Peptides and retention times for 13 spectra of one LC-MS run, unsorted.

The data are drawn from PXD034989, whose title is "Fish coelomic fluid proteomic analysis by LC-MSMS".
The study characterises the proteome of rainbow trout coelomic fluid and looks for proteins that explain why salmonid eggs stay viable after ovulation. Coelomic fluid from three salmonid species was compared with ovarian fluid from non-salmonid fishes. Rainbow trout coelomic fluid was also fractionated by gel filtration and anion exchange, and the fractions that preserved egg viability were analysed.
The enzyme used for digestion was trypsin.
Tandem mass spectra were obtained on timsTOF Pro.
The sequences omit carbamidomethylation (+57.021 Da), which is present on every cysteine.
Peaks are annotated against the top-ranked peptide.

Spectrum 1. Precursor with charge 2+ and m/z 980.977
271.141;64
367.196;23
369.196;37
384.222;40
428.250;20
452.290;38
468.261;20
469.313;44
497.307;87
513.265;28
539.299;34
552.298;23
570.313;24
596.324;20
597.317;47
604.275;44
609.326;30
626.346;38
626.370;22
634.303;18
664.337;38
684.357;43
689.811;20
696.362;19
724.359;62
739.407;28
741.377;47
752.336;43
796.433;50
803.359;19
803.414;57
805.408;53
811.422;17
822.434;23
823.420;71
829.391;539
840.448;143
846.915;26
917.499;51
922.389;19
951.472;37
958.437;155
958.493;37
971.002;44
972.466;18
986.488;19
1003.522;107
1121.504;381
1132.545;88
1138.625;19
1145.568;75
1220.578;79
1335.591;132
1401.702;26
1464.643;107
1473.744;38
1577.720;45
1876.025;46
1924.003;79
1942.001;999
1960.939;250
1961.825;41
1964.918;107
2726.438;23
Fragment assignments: 604.275: y4; 829.391: y6 +PQ; 958.437: y7 +E; 1121.504: y8 +Y; 1220.578: y9 +V; 1335.591: y10 +D; 1464.643: y11 +E; 1577.720: y12 +L; 271.141: b3 +GNV; 384.222: b4 +L; 497.307: b5 +L; 626.346: b6 +E; 741.377: b7 +D; 840.448: b8 +V; 1003.522: b9 +Y; 1132.545: b10 +E; 367.196: b4-NH3; 609.326: b6-NH3; 724.359: b7-NH3; 822.434: b8-H2O; 823.420: b8-NH3; 986.488: b9-NH3; 469.313: a5; 972.466: precursor-NH3++; 1960.939: precursor
Candidate peptides:
1) GNVLLEDVYEPQWQDR	0.99
Recorded at 76.1 min

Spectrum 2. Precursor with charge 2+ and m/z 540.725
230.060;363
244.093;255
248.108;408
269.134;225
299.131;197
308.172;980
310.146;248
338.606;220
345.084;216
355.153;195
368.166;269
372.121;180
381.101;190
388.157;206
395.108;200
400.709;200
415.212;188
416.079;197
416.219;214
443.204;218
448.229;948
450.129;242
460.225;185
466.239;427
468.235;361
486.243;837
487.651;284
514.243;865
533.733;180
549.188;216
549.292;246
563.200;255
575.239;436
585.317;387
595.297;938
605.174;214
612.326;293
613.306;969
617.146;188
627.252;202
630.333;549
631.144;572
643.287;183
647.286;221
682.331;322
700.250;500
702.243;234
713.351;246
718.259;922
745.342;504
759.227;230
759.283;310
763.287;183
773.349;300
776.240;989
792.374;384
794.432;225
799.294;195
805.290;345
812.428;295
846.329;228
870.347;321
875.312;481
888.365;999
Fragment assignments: 308.172: b3 +VAH; 466.239: b5 +TG; 613.306: b6 +F; 773.349: b7 +C; 888.365: b8 +D; 450.129: y4-H2O; 448.229: b5-H2O; 595.297: b6-H2O; 870.347: b8-H2O; 585.317: a6; 745.342: a7; 443.204: HTGF internal
Candidate peptides:
1) VAHTGFCDSS	0.95
Recorded at 10.7 min

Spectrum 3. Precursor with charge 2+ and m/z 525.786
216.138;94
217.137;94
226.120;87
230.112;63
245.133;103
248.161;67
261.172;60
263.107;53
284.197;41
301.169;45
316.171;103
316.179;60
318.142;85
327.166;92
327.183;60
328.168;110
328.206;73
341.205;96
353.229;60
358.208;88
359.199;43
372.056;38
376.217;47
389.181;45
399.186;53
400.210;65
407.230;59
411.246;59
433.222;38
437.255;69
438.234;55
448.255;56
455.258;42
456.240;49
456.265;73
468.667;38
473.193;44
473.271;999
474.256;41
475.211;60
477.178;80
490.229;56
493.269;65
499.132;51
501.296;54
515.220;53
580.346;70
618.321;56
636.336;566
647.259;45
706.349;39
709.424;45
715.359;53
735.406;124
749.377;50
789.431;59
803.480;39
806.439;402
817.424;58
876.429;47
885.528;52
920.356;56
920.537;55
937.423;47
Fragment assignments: 248.161: y2 +TK; 376.217: y3 +Q; 473.271: y4 +P; 636.336: y5 +Y; 735.406: y6 +V; 806.439: y7 +A; 245.133: b2 +ML; 316.171: b3 +A; 358.208: y3-H2O; 359.199: y3-NH3; 455.258: y4-H2O; 456.240: y4-NH3; 618.321: y5-H2O; 217.137: a2; 226.120: PQ internal; 230.112: QT internal; 284.197: LAV internal; 327.166: PQT internal; 389.181: YPQ internal; 490.229: YPQT internal
Candidate peptides:
1) MLAVYPQTK	0.99
Recorded at 35.8 min

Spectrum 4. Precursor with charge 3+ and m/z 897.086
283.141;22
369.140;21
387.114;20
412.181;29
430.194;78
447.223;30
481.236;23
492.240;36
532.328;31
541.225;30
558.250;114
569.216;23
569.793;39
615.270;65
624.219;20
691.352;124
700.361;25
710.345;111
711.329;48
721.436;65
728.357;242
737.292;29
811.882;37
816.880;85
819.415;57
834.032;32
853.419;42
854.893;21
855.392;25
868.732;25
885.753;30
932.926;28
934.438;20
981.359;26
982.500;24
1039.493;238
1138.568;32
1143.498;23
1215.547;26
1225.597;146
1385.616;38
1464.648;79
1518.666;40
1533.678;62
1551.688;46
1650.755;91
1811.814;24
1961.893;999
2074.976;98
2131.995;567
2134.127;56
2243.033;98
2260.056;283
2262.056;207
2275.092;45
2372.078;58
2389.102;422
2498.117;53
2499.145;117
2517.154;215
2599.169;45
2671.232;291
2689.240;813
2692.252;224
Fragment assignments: 691.352: y6; 819.415: y7 +Q; 1039.493: y9 +GY; 1138.568: y10 +V; 569.793: y10++; 1225.597: y11 +S; 932.926: y16++; 1961.893: y17 +P; 2074.976: y18 +L; 2131.995: y19 +G; 2260.056: y20 +Q; 2389.102: y21 +E; 2517.154: y22 +Q; 430.194: b4; 558.250: b5 +Q; 615.270: b6 +G; 728.357: b7 +L; 1464.648: b13; 1551.688: b14 +S; 1650.755: b15 +V; 2243.033: y20-NH3; 2372.078: y21-NH3; 2499.145: y22-H2O; 283.141: b3-H2O; 412.181: b4-H2O; 541.225: b5-NH3; 710.345: b7-H2O; 711.329: b7-NH3; 1533.678: b14-H2O; 816.880: b15-H2O++; 2498.117: b23-NH3; 700.361: a7; 2689.240: precursor; 624.219: PCDHN internal
Candidate peptides:
1) ATQEQGLPCDHNLSVGYQCGLVSR	0.99
Recorded at 55.6 min

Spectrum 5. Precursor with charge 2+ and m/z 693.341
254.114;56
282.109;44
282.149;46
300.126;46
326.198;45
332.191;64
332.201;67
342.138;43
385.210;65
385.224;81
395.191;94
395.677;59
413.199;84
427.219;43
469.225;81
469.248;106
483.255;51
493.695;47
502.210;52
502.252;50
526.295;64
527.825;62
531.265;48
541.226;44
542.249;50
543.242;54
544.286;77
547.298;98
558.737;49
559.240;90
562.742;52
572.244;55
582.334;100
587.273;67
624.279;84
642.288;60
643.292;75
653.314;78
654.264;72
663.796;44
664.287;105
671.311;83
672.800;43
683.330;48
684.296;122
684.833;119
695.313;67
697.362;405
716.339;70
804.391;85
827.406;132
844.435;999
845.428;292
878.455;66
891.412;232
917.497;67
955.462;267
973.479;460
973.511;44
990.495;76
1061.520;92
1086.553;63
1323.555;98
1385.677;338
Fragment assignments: 332.191: y3 +GQK; 469.248: y4 +H; 582.334: y5 +L; 697.362: y6 +D; 844.435: y7 +F; 973.479: y8 +E; 1086.553: y9 +L; 413.199: b4; 542.249: b5 +E; 827.406: y7-NH3; 955.462: y8-H2O; 282.109: b3-H2O; 395.191: b4-H2O; 671.311: b6-H2O; 385.210: a4; 684.833: precursor-NH3++
Candidate peptides:
1) (-17.03)-QSTLEFDLHGQK	0.99
Recorded at 51.8 min

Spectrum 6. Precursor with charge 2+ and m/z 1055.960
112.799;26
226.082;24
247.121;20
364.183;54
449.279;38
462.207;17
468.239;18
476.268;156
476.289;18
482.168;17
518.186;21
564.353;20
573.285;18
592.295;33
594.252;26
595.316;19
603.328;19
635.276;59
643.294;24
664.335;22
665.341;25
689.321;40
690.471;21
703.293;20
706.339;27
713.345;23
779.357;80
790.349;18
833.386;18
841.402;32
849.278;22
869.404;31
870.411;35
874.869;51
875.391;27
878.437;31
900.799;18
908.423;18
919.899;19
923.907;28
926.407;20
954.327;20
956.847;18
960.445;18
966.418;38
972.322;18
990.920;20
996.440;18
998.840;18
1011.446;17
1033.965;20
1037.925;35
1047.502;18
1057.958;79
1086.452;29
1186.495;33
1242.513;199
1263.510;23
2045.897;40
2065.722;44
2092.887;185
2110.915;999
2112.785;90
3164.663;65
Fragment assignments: 476.268: y4; 664.335: y6 +GM; 779.357: y7 +D; 878.437: y8 +V; 1242.513: y11 +GCM(+15.99); 703.293: y12++ +Y; 923.907: y16++; 364.183: b3 +YTV; 592.295: b5 +ID; 706.339: b6 +N; 869.404: b7 +Y; 926.407: b8 +G; 1086.452: b9 +C; 689.321: b6-NH3; 908.423: b8-H2O; 841.402: a7; 2110.915: precursor
Candidate peptides:
1) YTVIDNYGCM(+15.99)VDGMVTEK	0.99
Recorded at 65.6 min

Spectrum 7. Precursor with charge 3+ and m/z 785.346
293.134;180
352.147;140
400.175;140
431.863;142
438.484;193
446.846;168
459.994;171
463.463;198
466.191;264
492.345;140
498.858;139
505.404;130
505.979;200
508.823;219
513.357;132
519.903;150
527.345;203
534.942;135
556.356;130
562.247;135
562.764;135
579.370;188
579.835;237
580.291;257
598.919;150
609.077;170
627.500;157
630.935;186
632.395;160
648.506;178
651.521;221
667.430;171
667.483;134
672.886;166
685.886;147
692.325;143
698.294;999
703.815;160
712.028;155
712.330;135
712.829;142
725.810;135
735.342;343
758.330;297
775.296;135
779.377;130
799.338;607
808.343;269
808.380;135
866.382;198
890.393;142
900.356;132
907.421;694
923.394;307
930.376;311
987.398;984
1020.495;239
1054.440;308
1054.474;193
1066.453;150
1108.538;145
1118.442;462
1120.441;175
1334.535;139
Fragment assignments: 698.294: y6; 799.338: y7 +T; 400.175: y7++; 930.376: y8 +M; 987.398: y9 +G; 1118.442: y10 +M; 352.147: b3 +TSY; 466.191: b4 +N; 808.343: b7 +LND; 907.421: b8 +V; 1020.495: b9 +L; 735.342: y7-CH4SO; 866.382: y8-CH4SO; 1054.440: y10-CH4SO; 562.247: b5-NH3; 890.393: b8-NH3
Candidate peptides:
1) TSYNLNDVLSEMGMTDM(+15.99)FGGR	0.95
Recorded at 89.4 min

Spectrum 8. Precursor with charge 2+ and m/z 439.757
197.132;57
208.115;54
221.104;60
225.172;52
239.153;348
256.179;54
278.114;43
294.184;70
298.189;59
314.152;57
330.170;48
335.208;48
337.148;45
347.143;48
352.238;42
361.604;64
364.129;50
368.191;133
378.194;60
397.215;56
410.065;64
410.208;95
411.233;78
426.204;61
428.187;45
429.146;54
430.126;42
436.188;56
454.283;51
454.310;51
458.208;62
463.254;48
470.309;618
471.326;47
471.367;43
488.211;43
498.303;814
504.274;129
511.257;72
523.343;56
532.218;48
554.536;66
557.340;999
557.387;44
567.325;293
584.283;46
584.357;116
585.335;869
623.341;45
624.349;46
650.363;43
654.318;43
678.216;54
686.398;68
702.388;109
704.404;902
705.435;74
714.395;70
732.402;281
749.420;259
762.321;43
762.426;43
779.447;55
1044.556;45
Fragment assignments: 294.184: y2 +FK; 623.341: y5 +LES; 779.447: y6 +R; 256.179: b2 +VR; 498.303: b4 +LE; 585.335: b5 +S; 732.402: b6 +F; 762.426: y6-NH3; 239.153: b2-NH3; 352.238: b3-NH3; 567.325: b5-H2O; 714.395: b6-H2O; 470.309: a4; 557.340: a5
Candidate peptides:
1) VRLESFK	0.98
Recorded at 17.3 min

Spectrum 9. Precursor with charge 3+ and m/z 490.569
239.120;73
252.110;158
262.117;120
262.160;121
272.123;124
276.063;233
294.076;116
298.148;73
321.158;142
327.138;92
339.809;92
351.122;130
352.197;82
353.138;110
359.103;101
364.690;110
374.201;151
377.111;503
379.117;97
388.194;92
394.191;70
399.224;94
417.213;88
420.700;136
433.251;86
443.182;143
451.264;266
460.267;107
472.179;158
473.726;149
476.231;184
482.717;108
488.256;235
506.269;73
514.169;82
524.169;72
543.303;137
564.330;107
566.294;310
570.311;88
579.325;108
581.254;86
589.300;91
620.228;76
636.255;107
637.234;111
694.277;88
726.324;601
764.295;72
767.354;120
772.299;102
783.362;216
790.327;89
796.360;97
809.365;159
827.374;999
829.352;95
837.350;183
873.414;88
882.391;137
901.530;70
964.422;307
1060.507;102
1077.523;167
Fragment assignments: 451.264: y3 +IYR; 566.294: y4 +D; 726.324: y5 +C; 827.374: y6 +T; 964.422: y7 +H; 482.717: y7++; 1077.523: y8 +L; 506.269: b5; 321.158: y2-NH3; 433.251: y3-H2O; 809.365: y6-H2O; 1060.507: y8-NH3; 488.256: b5-H2O; 352.197: LHT internal; 359.103: TCD-H2O internal; 377.111: TCD internal; 514.169: HTCD internal
Candidate peptides:
1) HTGPLHTCDIYR	0.99
Recorded at 18.6 min

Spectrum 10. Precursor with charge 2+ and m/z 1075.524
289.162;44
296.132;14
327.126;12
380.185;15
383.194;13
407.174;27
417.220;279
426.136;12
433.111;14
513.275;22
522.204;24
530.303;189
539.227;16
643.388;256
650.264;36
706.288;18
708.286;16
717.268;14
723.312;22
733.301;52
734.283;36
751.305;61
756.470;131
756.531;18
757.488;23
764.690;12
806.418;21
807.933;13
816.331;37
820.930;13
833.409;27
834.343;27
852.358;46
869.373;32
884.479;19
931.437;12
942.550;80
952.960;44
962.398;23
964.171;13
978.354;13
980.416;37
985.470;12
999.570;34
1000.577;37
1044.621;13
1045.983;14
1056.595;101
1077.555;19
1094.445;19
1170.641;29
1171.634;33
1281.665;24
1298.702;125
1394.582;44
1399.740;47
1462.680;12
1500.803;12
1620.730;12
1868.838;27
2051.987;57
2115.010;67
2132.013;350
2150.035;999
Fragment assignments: 289.162: y2 +NR; 417.220: y3 +Q; 530.303: y4 +I; 643.388: y5 +L; 756.470: y6 +L; 942.550: y7 +W; 999.570: y8 +G; 1056.595: y9 +G; 1170.641: y10 +N; 1298.702: y11 +Q; 1399.740: y12 +T; 1500.803: y13 +T; 407.174: b3 +VFC; 522.204: b4 +D; 650.264: b5 +Q; 751.305: b6 +T; 852.358: b7 +T; 980.416: b8 +Q; 1094.445: b9 +N; 1394.582: b12 +GGW; 1620.730: b14 +LL; 513.275: y4-NH3; 1281.665: y11-NH3; 806.418: y14-NH3++; 733.301: b6-H2O; 734.283: b6-NH3; 834.343: b7-H2O; 962.398: b8-H2O; 723.312: a6; 2150.035: precursor; 1000.577: y8 isotope; 1171.634: y10 isotope
Candidate peptides:
1) VFCDQTTQNGGWLLIQNR	0.99
Recorded at 72.4 min

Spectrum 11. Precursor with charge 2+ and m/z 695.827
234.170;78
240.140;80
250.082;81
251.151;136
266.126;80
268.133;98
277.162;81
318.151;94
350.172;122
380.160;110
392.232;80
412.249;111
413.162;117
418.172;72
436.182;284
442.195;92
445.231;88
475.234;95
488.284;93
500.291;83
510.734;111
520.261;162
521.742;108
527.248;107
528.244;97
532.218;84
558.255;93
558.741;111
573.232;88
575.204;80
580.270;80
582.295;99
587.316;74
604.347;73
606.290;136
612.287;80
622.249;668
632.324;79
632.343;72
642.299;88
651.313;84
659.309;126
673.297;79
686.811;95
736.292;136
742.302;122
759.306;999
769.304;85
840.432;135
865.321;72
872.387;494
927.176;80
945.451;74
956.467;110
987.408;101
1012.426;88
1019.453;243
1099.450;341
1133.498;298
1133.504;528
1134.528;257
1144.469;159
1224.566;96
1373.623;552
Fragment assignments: 436.182: y3 +CEK; 622.249: y5 +AD; 759.306: y6 +H; 380.160: y6++; 872.387: y7 +L; 1019.453: y8 +F; 1133.504: y9 +N; 632.343: b6; 840.432: b8 +HA; 558.255: b10++ +DC; 418.172: y3-H2O; 558.741: y9-NH3++; 604.347: a6; 686.811: precursor-H2O++; 488.284: INFL internal
Candidate peptides:
1) GSINFLHADCEK	0.99
Recorded at 34.6 min

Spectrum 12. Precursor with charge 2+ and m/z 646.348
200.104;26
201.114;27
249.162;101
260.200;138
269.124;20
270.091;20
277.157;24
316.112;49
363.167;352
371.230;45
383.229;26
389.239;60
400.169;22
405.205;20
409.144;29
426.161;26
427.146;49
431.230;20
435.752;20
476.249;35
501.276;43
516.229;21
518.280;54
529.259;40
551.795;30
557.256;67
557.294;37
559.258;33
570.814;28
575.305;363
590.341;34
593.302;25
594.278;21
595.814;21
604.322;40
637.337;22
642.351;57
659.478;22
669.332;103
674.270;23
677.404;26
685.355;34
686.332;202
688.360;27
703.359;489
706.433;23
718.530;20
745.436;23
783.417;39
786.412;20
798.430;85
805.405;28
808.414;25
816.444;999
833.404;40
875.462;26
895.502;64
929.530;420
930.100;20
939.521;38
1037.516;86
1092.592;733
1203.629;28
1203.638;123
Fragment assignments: 260.200: y2 +LK; 389.239: y3 +E; 518.280: y4 +E; 575.305: y5 +G; 703.359: y6 +Q; 816.444: y7 +I; 929.530: y8 +I; 1092.592: y9 +Y; 200.104: b2 +AQ; 363.167: b3 +Y; 476.249: b4 +I; 371.230: y3-H2O; 557.294: y5-H2O; 685.355: y6-H2O; 686.332: y6-NH3; 798.430: y7-H2O; 1203.629: y10-NH3; 637.337: precursor-H2O++; 249.162: YI-CO internal; 277.157: YI internal; 316.112: GEE internal
Candidate peptides:
1) AQYIIQGEELK	0.99
Recorded at 44.5 min

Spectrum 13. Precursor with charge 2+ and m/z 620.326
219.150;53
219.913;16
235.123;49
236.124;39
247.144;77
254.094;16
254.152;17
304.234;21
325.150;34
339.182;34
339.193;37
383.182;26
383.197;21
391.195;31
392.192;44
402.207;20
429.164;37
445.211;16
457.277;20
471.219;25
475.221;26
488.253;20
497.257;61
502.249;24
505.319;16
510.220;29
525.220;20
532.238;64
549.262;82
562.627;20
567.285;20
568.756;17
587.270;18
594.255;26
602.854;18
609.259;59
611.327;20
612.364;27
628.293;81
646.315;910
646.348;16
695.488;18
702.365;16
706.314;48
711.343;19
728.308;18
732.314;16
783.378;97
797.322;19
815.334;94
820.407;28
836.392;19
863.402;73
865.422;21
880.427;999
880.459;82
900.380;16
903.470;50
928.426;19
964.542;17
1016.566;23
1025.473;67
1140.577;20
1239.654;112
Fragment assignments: 391.195: y3 +SER; 549.262: y5 +GT; 646.315: y6 +P; 783.378: y7 +H; 392.192: y7++; 880.427: y8 +P; 497.257: y9++ +I; 1140.577: y10 +F; 247.144: b2 +VF; 457.277: b4 +IP; 475.221: y4-NH3; 532.238: y5-NH3; 383.182: y7-H2O++; 863.402: y8-NH3; 488.253: y9-H2O++; 219.150: a2; 611.327: precursor-H2O++; 1239.654: precursor
Candidate peptides:
1) VFIPHPGTSER	0.99
Recorded at 27.3 min